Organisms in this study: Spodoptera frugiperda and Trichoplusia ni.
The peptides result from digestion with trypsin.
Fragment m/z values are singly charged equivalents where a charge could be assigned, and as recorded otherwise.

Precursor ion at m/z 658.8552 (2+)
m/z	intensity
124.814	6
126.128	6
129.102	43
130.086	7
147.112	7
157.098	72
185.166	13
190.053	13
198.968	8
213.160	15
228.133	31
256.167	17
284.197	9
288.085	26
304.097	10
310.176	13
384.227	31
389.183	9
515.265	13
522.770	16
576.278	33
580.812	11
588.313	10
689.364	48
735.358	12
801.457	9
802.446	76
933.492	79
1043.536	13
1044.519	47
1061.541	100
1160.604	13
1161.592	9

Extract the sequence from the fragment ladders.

The precursor sits at m/z 658.8552 with charge 2+, so the neutral mass is 1315.696 Da.

y ladder as read from the C-terminus, with water plus a proton (19.018) as the base:
y1 147.112: +128.094 = K
y2 310.176: +163.064 = Y
y4 576.278: +266.102 = a gap that fits E + H (order open)
y5 689.364: +113.086 = L/I
y6 802.446: +113.082 = L/I
y7 933.492: +131.046 = M
y8 1061.541: +128.049 = Q
y9 1160.604: +99.063 = V
How far from the last y ion to MH+? 156.10 = a gap that fits R, or G + V (order open)

Reading from the N-terminal end, the b series starts at a proton (1.007):
b(n) 157.098: +156.091 = a gap that fits R, or G + V (order open)
b(n) 256.167: +99.069 = V
b(n) 384.227: +128.060 = Q
b(n) 515.265: +131.038 = M

These steps get as far as <gap 156.091>VQMLL<gap 266.102>YK, leaving the gaps open. L = Leu or Ile.

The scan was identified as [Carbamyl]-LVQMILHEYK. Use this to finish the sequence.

Gap 156.091 -> [Carbamyl]-L (156.090)
Gap 266.102 -> HE (266.102)
Calculated mass 1315.696 Da; observed 1315.696 Da.

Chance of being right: 0.85
Annotated peaks:
* 129.102 = a1+
* 130.086 = y1-NH3+
* 147.112 = y1+
* 157.098 = b1+
* 228.133 = internal VQ
* 256.167 = b2+
* 310.176 = y2+
* 384.227 = b3+
* 515.265 = b4+
* 522.770 = y8-NH3++
* 576.278 = y4+
* 580.812 = y9++
* 689.364 = y5+
* 802.446 = y6+
* 933.492 = y7+
* 1043.536 = y8-H2O+
* 1044.519 = y8-NH3+
* 1061.541 = y8+
* 1160.604 = y9+